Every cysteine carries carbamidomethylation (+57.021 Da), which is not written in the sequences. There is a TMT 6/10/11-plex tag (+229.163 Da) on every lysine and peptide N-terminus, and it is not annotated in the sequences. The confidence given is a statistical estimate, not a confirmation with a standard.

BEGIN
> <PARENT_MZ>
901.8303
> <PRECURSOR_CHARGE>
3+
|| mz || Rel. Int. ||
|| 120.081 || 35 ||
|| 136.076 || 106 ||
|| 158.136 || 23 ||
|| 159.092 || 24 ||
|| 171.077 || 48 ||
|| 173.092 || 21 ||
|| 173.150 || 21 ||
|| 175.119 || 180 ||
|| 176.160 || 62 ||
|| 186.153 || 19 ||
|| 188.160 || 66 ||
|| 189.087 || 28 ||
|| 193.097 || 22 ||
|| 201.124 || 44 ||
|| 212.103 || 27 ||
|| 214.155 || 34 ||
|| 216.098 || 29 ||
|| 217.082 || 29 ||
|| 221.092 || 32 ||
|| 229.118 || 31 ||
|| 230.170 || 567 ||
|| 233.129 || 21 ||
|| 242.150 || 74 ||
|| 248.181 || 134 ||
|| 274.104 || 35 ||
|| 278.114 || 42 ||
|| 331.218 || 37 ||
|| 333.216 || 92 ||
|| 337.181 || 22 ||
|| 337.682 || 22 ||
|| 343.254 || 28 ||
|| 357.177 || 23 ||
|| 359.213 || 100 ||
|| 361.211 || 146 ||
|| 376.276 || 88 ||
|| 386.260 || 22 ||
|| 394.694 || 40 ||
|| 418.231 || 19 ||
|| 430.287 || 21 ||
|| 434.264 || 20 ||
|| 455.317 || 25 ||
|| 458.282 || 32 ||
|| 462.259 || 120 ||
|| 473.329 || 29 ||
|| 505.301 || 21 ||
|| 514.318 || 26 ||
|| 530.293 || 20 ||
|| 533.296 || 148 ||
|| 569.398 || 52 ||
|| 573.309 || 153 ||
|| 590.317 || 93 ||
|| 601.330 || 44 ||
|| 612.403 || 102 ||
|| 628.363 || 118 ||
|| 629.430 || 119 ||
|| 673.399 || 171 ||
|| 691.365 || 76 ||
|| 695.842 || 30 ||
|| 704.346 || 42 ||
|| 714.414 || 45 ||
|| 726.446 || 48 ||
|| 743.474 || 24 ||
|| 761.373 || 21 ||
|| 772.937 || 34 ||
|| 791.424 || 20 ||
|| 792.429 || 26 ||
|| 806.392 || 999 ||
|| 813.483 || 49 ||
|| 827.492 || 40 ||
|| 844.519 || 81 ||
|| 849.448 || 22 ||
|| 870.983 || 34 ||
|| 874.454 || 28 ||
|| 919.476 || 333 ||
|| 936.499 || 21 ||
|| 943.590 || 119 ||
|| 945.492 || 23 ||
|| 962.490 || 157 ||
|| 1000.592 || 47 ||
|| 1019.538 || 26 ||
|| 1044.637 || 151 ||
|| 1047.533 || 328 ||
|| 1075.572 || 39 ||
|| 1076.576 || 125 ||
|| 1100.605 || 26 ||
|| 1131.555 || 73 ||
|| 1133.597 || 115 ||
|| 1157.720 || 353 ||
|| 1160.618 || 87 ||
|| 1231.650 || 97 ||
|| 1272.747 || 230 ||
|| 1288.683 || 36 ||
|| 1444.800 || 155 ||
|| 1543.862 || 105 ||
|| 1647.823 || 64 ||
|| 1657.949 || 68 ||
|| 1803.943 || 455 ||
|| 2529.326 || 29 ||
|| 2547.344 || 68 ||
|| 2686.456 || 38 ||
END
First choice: MTAGTN[Deamidated]IQIVGDDLTVTNPKR (confidence 0.99)
Mods: deamidation on N6
Formula: C110[13C]8H201N29[15N]2O38S
Theoretical neutral mass: 2702.4679 Da
Precursor error: +0.4 ppm
Measured neutral mass: 2702.469 Da
Stretches of unproven order: G11-D12, P19-K20
Matched peaks: 173.092 = TA internal, 175.119 = y1, 189.087 = TN[Deamidated]-CO internal, 201.124 = TV internal, 212.103 = NP internal, 214.155 = IQ-CO internal, 216.098 = TN internal, 217.082 = TN[Deamidated] internal, 229.118 = N[Deamidated]I internal, 230.170 = cleaved tag, 242.150 = IQ internal, 274.104 = GTN[Deamidated] internal, 333.216 = a1, 357.177 = N[Deamidated]IQ internal, 361.211 = b1, 434.264 = a2, 455.317 = PK internal, 462.259 = b2, 505.301 = a3, 533.296 = b3, 590.317 = b4, 612.403 = y3-NH3, 628.363 = y9-NH3^2+, 629.430 = y3, 691.365 = b5, 726.446 = y4-NH3, 743.474 = y4, 806.392 = b6, 827.492 = y5-NH3, 844.519 = y5, 919.476 = b7, 943.590 = y6, 1019.538 = a8, 1044.637 = y7, 1047.533 = b8, 1157.720 = y8, 1160.618 = b9, 1272.747 = y9, 1444.800 = y11, 1543.862 = y12

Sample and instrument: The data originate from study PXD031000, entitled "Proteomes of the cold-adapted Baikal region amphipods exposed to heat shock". Sample details: organism: Gammarus lacustris; material: whole body; mixed conditions: heat shock (24.6 °C, 24 h), control 6 °C before and after exposition, pooled reference. Digest: trypsin. Spectrometer: Q Exactive. Fragment peaks have been charge-reduced to 1+ wherever their charge could be determined.